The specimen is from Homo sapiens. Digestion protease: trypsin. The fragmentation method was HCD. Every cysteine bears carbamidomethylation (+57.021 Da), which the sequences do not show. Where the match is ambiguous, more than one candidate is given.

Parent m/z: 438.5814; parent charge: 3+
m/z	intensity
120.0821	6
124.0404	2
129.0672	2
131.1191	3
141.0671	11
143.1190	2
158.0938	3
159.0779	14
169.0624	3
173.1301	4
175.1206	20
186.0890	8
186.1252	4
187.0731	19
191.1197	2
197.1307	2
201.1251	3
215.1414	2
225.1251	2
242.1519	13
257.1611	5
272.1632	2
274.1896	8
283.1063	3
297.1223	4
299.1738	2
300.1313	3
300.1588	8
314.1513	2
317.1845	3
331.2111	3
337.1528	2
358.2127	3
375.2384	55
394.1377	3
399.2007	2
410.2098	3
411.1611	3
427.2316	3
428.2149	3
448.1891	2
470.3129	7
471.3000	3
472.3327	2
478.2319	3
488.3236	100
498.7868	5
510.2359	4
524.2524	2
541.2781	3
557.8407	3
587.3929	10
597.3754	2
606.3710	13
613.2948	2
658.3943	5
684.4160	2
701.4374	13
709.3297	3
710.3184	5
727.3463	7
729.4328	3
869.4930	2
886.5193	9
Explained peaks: 175.12 -> y1+ +R; 274.19 -> y2+ +V; 375.24 -> y3+ +T; 488.32 -> y4+ +L; 587.39 -> y5+ +V; 701.44 -> y6+ +N; 886.52 -> y8+ +GQ; 187.07 -> b2+ +GE; 300.16 -> b3+ +L; 428.21 -> b4+ +Q; 613.29 -> b6+ +GQ; 727.35 -> b7+ +N; 158.09 -> y1-NH3+; 257.16 -> y2-NH3+; 358.21 -> y3-NH3+; 470.31 -> y4-H2O+; 471.30 -> y4-NH3+; 684.42 -> y6-NH3+; 869.49 -> y8-NH3+; 498.79 -> y9-H2O++; 169.06 -> b2-H2O+; 410.21 -> b4-H2O+; 709.33 -> b7-H2O+; 710.32 -> b7-NH3+; 159.08 -> a2+; 272.16 -> a3+; 173.13 -> internal TV-CO; 186.09 -> internal QG; 197.13 -> internal LT-H2O; 201.13 -> internal TV; 215.14 -> internal LT; 242.15 -> internal LQ; 299.17 -> internal LQG; 300.13 -> internal GQN; 314.15 -> internal QGQ; 399.20 -> internal GQNV; 427.23 -> internal LQGQ
First choice: GELQGQNVLTVR
How sure: confident, 99%
Also possible: nothing close
PTMs: none | Mass error: +9.5 ppm | Intensity explained: 78% | Cleavages seen: 9 of 11 | Species: Homo sapiens